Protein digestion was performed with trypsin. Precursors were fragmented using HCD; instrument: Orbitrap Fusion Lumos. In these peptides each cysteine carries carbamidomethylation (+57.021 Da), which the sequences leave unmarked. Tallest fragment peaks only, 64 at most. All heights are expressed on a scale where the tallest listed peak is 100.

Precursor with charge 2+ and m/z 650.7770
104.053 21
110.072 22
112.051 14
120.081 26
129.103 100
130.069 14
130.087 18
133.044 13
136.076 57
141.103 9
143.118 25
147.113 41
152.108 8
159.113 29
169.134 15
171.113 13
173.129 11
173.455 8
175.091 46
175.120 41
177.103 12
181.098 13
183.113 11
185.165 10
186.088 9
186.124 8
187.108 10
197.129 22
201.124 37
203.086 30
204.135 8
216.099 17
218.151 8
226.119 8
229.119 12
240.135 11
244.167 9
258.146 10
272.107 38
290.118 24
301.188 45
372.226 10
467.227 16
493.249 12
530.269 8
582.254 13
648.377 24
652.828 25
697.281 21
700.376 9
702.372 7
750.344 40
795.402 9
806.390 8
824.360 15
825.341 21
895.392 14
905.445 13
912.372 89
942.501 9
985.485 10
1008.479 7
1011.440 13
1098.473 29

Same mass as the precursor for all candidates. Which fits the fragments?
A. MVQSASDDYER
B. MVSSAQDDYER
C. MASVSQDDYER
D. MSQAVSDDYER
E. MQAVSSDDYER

Pick C, MASVSQDDYER.

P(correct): 0.99
Fragment annotation: {"imm. M": 104.053, "imm. Y": 136.076, "a2": 175.091, "y1": 175.120, "b2": 203.086, "int(ASV-H2O)": 240.135, "int(ASV)": 258.146, "b3-H2O": 272.107, "b3": 290.118, "y3": 467.227, "y4": 582.254, "y5": 697.281, "y6": 825.341, "y7": 912.372, "y8": 1011.440, "y9": 1098.473}